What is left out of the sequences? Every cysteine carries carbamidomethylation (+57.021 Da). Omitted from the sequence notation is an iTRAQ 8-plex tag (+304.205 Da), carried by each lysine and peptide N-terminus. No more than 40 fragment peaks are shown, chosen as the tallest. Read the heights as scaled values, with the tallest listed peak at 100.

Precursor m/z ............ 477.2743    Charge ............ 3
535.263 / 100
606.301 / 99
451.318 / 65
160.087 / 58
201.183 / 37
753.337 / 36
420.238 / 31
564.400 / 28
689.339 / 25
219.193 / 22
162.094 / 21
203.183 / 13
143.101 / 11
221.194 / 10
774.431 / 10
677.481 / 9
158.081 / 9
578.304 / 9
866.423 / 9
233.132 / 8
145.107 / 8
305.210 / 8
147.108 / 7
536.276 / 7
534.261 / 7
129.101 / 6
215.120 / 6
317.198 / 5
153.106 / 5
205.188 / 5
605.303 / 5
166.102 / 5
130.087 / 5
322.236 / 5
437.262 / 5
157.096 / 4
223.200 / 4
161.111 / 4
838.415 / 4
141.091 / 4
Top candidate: DDAM(ox)LLK
Certainty: 0.99
Other possibilities: none in contention
Formula: C48[13C]14H108N14[15N]2O19S
Calculated monoisotopic mass: 1428.8108 Da
Share of listed intensity explained: 58%
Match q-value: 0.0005
Observed mass: 1428.801 Da
Fragment ions:
ion	m/z
b2	535.263
b3	606.301
y1	451.318
b4	753.337
b1	420.238
y2	564.400
b4-CH4SO	689.339
y3	677.481
a3	578.304
b5	866.423
intact tag	305.210

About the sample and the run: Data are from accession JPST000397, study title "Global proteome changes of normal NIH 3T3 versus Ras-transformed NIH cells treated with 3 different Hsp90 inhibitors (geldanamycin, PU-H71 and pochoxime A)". The sample under study is from Mus musculus. Recorded for this sample: material: cultured fibroblast cells; time: 24 h treatment; medium: DMEM with 10% fetal bovine serum; mixed in run: normal NIH-3T3 and Ras-transformed NIH-3T3 cells treated with vehicle (DMSO), geldanamycin, PU-H71 or pochoxime A. The peptides come from proteins digested with trypsin. The experiment used TripleTOF 5600 as its mass spectrometer.